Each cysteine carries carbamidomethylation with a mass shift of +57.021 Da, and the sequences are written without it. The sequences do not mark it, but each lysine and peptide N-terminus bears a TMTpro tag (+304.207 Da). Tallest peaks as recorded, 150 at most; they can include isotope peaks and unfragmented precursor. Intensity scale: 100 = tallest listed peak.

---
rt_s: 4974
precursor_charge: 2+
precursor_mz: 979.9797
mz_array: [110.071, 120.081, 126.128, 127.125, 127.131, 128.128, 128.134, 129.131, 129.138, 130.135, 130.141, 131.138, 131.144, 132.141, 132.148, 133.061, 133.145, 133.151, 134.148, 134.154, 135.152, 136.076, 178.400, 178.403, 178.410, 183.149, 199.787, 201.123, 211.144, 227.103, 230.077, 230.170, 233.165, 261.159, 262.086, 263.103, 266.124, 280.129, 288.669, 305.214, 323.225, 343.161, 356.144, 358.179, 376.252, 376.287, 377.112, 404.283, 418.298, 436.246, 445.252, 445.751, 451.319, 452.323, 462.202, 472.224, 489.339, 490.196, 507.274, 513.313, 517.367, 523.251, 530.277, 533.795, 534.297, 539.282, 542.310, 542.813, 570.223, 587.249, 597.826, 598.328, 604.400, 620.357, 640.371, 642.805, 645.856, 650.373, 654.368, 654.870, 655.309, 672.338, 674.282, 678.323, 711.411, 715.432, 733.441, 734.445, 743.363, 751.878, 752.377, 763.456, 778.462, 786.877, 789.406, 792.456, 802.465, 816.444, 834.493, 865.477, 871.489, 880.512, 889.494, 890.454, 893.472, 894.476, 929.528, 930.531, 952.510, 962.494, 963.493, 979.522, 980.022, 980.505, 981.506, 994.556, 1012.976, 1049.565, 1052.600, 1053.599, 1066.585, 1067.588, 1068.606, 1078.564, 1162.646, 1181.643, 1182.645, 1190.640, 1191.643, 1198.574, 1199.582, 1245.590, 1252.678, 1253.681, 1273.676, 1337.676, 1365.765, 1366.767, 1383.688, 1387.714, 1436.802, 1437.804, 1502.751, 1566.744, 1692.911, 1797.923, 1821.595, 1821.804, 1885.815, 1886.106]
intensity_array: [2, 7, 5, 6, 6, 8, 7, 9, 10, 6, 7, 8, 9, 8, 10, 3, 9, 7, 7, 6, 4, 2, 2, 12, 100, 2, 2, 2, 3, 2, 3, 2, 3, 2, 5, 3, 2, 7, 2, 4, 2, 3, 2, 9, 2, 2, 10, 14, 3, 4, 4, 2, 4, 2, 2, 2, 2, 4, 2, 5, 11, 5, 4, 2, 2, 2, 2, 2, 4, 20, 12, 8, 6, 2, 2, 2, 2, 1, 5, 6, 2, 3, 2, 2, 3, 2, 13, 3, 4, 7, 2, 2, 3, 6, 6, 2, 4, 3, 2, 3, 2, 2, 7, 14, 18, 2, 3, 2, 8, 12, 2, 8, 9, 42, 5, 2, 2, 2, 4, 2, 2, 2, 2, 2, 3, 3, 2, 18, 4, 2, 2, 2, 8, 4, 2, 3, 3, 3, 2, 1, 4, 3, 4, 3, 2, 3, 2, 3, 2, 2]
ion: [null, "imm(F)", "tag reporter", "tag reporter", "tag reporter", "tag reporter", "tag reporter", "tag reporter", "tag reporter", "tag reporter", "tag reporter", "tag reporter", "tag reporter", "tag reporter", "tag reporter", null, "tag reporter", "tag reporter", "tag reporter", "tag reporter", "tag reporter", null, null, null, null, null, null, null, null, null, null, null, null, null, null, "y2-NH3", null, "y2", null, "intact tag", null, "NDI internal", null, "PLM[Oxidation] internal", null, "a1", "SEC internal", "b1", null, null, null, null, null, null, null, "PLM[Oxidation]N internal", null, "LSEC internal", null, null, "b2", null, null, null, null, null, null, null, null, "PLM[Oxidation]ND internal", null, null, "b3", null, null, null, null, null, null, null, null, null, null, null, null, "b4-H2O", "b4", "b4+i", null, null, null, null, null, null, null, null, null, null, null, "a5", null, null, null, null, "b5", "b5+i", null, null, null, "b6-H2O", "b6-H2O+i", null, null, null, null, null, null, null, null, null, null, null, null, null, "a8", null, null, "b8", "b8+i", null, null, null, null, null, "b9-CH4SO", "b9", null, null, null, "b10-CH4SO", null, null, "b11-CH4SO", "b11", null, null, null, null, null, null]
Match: VLSECSPLM[Oxidation]NDIFN, 99%
Modified residues: oxidation on M9; Chemical formula: C78[13C]7H136N18[15N]2O28S2; Calculated mass: 1957.9450 Da; Cleavages seen: 9 of 13; Species: Homo sapiens; Precursor neutral mass: 1957.945 Da; Peptide ends: one end was not made by the enzyme

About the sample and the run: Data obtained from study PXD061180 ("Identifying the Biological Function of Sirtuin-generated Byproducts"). Source organism: Homo sapiens. Sample conditions: strain: HCT116; material: cell lysate; extract: soluble fraction after 48-58 °C heat gradient; multiplexed treatments: water control, O-acetyl-ADP-ribose, ADP-ribose, nicotinamide, NAD, AMP (1 mM each). Digest: trypsin. Peptides were fragmented with HCD and the spectra were recorded on Orbitrap Fusion Lumos.